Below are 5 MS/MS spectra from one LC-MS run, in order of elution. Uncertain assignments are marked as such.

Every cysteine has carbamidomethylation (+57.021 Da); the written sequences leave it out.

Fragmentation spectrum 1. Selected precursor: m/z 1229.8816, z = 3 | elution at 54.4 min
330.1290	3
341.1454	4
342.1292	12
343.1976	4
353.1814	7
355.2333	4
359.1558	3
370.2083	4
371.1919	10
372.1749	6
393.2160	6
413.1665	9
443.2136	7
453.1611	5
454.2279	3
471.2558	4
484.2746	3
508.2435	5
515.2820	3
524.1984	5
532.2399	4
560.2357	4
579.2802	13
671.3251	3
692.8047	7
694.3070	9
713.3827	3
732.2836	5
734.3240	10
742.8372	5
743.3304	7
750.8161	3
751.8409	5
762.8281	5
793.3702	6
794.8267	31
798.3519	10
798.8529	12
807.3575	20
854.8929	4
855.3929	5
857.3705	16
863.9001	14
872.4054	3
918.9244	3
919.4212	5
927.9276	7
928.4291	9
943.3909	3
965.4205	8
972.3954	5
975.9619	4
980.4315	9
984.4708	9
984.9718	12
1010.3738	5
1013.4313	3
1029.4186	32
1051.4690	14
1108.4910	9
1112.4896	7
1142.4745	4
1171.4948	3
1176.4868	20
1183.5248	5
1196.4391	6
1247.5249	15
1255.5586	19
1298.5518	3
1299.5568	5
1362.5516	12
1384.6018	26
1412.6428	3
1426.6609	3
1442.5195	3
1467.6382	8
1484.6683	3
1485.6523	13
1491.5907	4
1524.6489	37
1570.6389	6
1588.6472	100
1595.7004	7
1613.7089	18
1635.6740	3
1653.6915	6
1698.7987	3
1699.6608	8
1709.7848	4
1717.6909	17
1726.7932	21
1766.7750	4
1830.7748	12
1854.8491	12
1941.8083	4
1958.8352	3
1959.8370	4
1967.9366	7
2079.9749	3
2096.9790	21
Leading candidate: IEEALDGHDAGFETQLQLEPEDAFGDYDADM(ox)VK via the M+3 peak
Confidence in the match: 99%
Not ruled out: none in contention
Chemical formula: C159H234N38O61S; Calculated monoisotopic mass: 3683.6097 Da; Bonds covered: 25 of 32
Identified fragments: 330.1290 is int(EEA) | 341.1454 is int(ETQ-H2O) | 342.1292 is int(PED) | 343.1976 is int(TQL) | 353.1814 is int(QLE-H2O) | 355.2333 is int(LQL) | 359.1558 is int(ETQ) | 370.2083 is int(QLQ) | 371.1919 is int(QLE) | 372.1749 is b3 | 393.2160 is y3 | 413.1665 is int(PEDA) | 443.2136 is b4 | 471.2558 is int(TQLQ) | 484.2746 is int(LQLE) | 508.2435 is y4 | 515.2820 is y5-CH4SO | 560.2357 is int(PEDAF) | 579.2802 is y5 | 671.3251 is b6 | 692.8047 is b13^2 | 694.3070 is y6 | 734.3240 is b14-H2O^2 | 743.3304 is b14^2 | 762.8281 is y14-CH4SO^2 | 793.3702 is y7-CH4SO | 794.8267 is y14^2 | 798.3519 is b15-H2O^2 | 798.8529 is b15-H2O^2 M+1 | 807.3575 is b15^2 | 854.8929 is b16-H2O^2 | 855.3929 is b16-NH3^2 | 857.3705 is y7 | 863.9001 is b16^2 | 918.9244 is b17-H2O^2 | 919.4212 is b17-NH3^2 | 927.9276 is b17^2 | 928.4291 is b17^2 M+1 | 965.4205 is y9-CH4SO | 972.3954 is y8 | 975.9619 is b18-NH3^2 | 980.4315 is b9 | 984.4708 is b18^2 | 984.9718 is b18^2 M+1 | 1029.4186 is y9 | 1051.4690 is b10 | 1108.4910 is b11 | 1112.4896 is y10-CH4SO | 1176.4868 is y10 | 1183.5248 is y11-CH4SO | 1247.5249 is y11 | 1255.5586 is b12 | 1298.5518 is y12-CH4SO | 1299.5568 is y12-CH4SO M+1 | 1362.5516 is y12 | 1384.6018 is b13 | 1467.6382 is b14-H2O | 1485.6523 is b14 | 1491.5907 is y13 | 1524.6489 is y14-CH4SO | 1570.6389 is y14-H2O | 1588.6472 is y14 | 1595.7004 is b15-H2O | 1613.7089 is b15 | 1653.6915 is y15-CH4SO | 1698.7987 is a16 | 1717.6909 is y15 | 1726.7932 is b16 | 1766.7750 is y16-CH4SO | 1830.7748 is y16 | 1854.8491 is b17 | 1941.8083 is y17-NH3 | 1958.8352 is y17 | 1959.8370 is y17 M+1 | 1967.9366 is b18 | 2096.9790 is b19

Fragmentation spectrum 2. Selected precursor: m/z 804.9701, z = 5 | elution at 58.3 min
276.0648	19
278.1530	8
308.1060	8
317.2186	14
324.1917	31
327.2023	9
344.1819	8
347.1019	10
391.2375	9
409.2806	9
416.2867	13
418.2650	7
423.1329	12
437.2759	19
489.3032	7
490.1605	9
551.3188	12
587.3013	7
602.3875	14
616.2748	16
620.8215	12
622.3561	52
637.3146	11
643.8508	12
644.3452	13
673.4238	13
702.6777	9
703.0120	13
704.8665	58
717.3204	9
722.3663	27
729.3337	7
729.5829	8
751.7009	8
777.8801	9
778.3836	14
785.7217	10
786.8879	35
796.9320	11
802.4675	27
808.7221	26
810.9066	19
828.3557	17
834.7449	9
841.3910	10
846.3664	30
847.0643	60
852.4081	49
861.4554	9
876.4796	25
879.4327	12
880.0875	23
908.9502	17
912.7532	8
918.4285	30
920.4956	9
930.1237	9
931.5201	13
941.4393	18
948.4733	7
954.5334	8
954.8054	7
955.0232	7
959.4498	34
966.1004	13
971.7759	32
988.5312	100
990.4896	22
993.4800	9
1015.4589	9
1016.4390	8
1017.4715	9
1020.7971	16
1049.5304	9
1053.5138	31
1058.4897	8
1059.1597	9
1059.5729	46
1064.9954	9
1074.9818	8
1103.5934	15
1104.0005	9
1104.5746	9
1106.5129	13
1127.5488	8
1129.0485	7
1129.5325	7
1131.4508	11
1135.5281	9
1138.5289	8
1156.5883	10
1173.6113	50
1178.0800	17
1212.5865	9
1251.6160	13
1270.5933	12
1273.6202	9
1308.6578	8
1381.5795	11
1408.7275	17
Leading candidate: GLGCEVTELFCDVDGNFPNHHPDPAHIENLQDLMK via the M+2 peak
Confidence in the match: 98%
Not ruled out: none in contention
Chemical formula: C173H260N48O57S3; Calculated monoisotopic mass: 4017.8084 Da; Bonds covered: 19 of 34; Source protein: Phosphomannomutase (manB2, Q0K7R0); Taxon: Cupriavidus necator
Identified fragments: 278.1530 is y2 | 344.1819 is int(TEL) | 347.1019 is int(GCE) | 391.2375 is y3 | 423.1329 is int(FCD) | 490.1605 is int(CDVD) | 616.2748 is b6 | 620.8215 is y10^2 | 702.6777 is y18^3 | 703.0120 is y18^3 M+1 | 704.8665 is y12^2 | 717.3204 is b7 | 751.7009 is y19^3 | 808.7221 is y21^3 | 810.9066 is y14^2 | 828.3557 is b8-H2O | 846.3664 is b8 | 847.0643 is y22^3 | 861.4554 is y7 | 879.4327 is y15^2 | 880.0875 is y23^3 | 918.4285 is y24^3 | 941.4393 is b9-H2O | 959.4498 is b9 | 971.7759 is y25^3 | 990.4896 is y8 | 1020.7971 is y26^3 | 1053.5138 is y18^2 | 1058.4897 is y27^3 | 1106.5129 is b10 | 1212.5865 is y21^2 | 1381.5795 is b12 | 1408.7275 is y12

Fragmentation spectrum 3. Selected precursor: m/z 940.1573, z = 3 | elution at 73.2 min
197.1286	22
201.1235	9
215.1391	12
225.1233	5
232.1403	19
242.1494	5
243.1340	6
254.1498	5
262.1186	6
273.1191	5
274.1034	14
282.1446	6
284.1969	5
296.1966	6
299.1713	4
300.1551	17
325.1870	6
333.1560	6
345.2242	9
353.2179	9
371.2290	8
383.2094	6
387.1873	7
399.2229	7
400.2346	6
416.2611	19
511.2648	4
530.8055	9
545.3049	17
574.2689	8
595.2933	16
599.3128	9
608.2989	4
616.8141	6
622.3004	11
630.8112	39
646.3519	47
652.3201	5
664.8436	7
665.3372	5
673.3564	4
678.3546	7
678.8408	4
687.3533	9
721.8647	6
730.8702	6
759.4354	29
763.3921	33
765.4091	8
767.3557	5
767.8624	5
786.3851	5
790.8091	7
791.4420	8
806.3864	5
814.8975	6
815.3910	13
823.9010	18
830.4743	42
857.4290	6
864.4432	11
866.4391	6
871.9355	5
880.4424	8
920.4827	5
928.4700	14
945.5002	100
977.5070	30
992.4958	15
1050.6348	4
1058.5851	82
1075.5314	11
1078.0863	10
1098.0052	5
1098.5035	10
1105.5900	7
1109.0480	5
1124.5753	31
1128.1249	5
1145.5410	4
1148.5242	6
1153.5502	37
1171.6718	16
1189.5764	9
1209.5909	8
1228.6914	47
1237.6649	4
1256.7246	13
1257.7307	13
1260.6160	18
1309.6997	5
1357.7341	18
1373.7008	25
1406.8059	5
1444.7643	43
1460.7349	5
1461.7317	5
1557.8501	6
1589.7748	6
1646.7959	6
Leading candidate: LTM(ox)NRPQAFNALSEGLLDALTEALGR via the M+1 peak
Confidence in the match: 99%
Not ruled out: none in contention
Chemical formula: C121H201N35O40S; Calculated monoisotopic mass: 2816.4491 Da; Bonds covered: 19 of 25; Source protein: Enoyl-CoA hydratase domain-containing protein 3, mitochondrial (H16_A0810, Q0KDG4); Taxon: Cupriavidus necator
Identified fragments: 197.1286 is b2-H2O | 201.1235 is int(LS) | 215.1391 is b2 | 232.1403 is y2 | 242.1494 is int(ALG) | 262.1186 is int(FN) | 274.1034 is int(SEG) | 282.1446 is int(EGL-H2O) | 284.1969 is int(GLL) | 299.1713 is int(NAL) | 300.1551 is int(EGL) | 333.1560 is int(AFN) | 345.2242 is y3 | 387.1873 is int(LSEG) | 399.2229 is int(GLLD) | 416.2611 is y4 | 545.3049 is y5 | 595.2933 is b10^2 | 622.3004 is b11-NH3^2 | 630.8112 is b11^2 | 646.3519 is y6 | 678.3546 is b12-H2O^2 | 678.8408 is b12-NH3^2 | 687.3533 is b12^2 | 721.8647 is b13-H2O^2 | 730.8702 is b13^2 | 759.4354 is y7 | 786.3851 is b14-H2O^2 | 814.8975 is b15-H2O^2 | 815.3910 is b15-NH3^2 | 823.9010 is b15^2 | 830.4743 is y8 | 857.4290 is b7 | 871.9355 is b16-NH3^2 | 880.4424 is b16^2 | 928.4700 is b8 | 945.5002 is y9 | 1058.5851 is y10 | 1075.5314 is b9 | 1171.6718 is y11 | 1189.5764 is b10 | 1228.6914 is y12 | 1260.6160 is b11 | 1309.6997 is b12-CH4SO | 1357.7341 is y13 | 1373.7008 is b12 | 1444.7643 is y14 | 1460.7349 is b13 | 1461.7317 is b13 M+1 | 1557.8501 is y15 | 1589.7748 is b14 | 1646.7959 is b15

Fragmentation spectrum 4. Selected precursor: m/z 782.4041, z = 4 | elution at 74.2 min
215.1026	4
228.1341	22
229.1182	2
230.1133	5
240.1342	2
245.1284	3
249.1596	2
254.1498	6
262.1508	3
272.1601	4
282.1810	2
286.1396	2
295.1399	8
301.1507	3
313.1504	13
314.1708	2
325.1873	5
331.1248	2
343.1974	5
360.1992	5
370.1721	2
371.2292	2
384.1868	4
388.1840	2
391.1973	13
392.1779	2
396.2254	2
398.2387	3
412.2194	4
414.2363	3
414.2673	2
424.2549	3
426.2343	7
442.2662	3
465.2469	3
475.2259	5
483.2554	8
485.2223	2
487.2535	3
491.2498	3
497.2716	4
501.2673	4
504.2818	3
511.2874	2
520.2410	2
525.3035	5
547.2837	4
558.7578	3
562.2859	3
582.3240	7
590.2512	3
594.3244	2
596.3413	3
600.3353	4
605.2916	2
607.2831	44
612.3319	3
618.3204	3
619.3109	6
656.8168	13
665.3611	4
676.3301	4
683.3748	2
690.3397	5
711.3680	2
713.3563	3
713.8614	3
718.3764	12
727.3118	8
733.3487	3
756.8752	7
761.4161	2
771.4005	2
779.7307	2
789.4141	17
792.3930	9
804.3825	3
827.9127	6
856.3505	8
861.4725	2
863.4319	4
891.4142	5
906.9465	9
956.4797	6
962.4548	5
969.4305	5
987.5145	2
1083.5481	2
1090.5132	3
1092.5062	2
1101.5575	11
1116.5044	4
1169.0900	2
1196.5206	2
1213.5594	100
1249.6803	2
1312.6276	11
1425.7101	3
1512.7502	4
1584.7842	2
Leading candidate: VQYIDVAPSQIVSAAASLVPFLEHDDANR via the M+1 peak
Confidence in the match: 99%
Not ruled out: none in contention
Chemical formula: C139H217N37O45; Calculated monoisotopic mass: 3124.5829 Da; Bonds covered: 23 of 28; Source protein: DNA-directed RNA polymerase subunit beta (rpoB, Q0K606); Taxon: Cupriavidus necator
Identified fragments: 215.1026 is int(DV) | 228.1341 is b2 | 229.1182 is int(ID) | 230.1133 is int(SAA) | 245.1284 is int(PF) | 254.1498 is int(ASL-H2O) | 272.1601 is int(ASL) | 286.1396 is int(DVA) | 295.1399 is int(PSQ-H2O) | 301.1507 is int(SAAA) | 313.1504 is int(PSQ) | 343.1974 is int(AASL) | 360.1992 is y3 | 371.2292 is int(IVSA) | 384.1868 is int(APSQ) | 391.1973 is b3 | 426.2343 is int(PSQI) | 475.2259 is y4 | 485.2223 is y8^2 | 487.2535 is b4-NH3 | 491.2498 is int(YIDV) | 504.2818 is b4 | 520.2410 is int(QYID) | 525.3035 is int(PSQIV) | 558.7578 is y9^2 | 590.2512 is y5 | 607.2831 is y10^2 | 612.3319 is int(PSQIVS) | 619.3109 is b5 | 656.8168 is y11^2 | 713.3563 is y12^2 | 713.8614 is y12^2 M+1 | 718.3764 is b6 | 727.3118 is y6 | 756.8752 is y13^2 | 761.4161 is a7 | 771.4005 is b7-H2O | 779.7307 is y22^3 | 789.4141 is b7 | 792.3930 is y14^2 | 827.9127 is y15^2 | 856.3505 is y7 | 863.4319 is y16^2 | 906.9465 is y17^2 | 956.4797 is y18^2 | 969.4305 is y8 | 1083.5481 is b10-H2O | 1101.5575 is b10 | 1116.5044 is y9 | 1169.0900 is y22^2 | 1213.5594 is y10 | 1312.6276 is y11 | 1425.7101 is y12 | 1512.7502 is y13

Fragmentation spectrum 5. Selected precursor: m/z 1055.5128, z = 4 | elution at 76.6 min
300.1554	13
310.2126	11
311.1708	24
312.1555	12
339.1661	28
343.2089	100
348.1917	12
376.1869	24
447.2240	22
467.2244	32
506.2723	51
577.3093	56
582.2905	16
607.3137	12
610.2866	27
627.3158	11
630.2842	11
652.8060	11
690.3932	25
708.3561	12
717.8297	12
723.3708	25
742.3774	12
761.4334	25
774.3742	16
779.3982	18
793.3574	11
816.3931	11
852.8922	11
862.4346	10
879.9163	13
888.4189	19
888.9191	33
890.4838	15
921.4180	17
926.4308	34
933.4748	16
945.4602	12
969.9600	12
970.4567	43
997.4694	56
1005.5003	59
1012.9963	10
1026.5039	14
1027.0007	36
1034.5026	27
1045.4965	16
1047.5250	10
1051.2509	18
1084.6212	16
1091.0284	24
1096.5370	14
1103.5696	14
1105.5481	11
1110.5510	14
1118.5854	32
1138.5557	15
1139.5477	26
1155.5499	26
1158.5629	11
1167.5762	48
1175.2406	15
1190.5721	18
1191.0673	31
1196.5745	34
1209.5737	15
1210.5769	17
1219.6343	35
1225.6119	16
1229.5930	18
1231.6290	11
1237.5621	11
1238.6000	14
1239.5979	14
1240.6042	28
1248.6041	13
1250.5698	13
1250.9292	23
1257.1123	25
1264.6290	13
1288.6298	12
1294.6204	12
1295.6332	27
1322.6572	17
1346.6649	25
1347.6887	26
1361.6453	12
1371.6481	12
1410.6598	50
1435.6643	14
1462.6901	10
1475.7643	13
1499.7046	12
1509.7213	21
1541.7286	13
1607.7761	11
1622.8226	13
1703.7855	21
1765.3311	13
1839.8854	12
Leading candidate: LREN(deam)LDYHNFMLTQYLGAEAVDFQQTLDEALAYAPR via the M+2 peak
Confidence in the match: 80%
Not ruled out: LRENLDYHN(deam)FMLTQYLGAEAVDFQQTLDEALAYAPR via the M+2 peak, probability 10%
Source protein: Adenylosuccinate synthetase (purA, A0A1K0JQT4); Taxon: Cupriavidus necator
Identified fragments, assuming the first: 300.1554 is int(EAV) | 343.2089 is y3 | 348.1917 is int(LAY) | 506.2723 is y4 | 577.3093 is y5 | 690.3932 is y6 | 717.8297 is b11^2 | 742.3774 is b6 | 761.4334 is y7 | 774.3742 is b12^2 | 879.9163 is b14-H2O^2 | 888.4189 is b7-NH3 | 888.9191 is b14^2 | 890.4838 is y8 | 970.4567 is b15^2 | 1005.5003 is y9 | 1027.0007 is b16^2 | 1091.0284 is b18^2 | 1118.5854 is y10 | 1155.5499 is b19^2 | 1191.0673 is b20^2 | 1219.6343 is y11 | 1240.6042 is b21^2 | 1347.6887 is y12 | 1371.6481 is b23^2 | 1435.6643 is b24^2 | 1475.7643 is y13 | 1499.7046 is b25^2 | 1541.7286 is b26-NH3^2 | 1622.8226 is y14

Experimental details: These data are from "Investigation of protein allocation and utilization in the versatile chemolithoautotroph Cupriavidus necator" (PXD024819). Sample: Cupriavidus necator H16. The sample: strain: H16 (DSM 428); genome: GCA_000009285.2; material: whole cells; setting: chemostat steady state; medium: minimal medium, ammonium limitation (fructose carbon source); dilution rate: 0.20 per hour. Digestion: trypsin. Instrument: Q Exactive HF; fragmentation: HCD.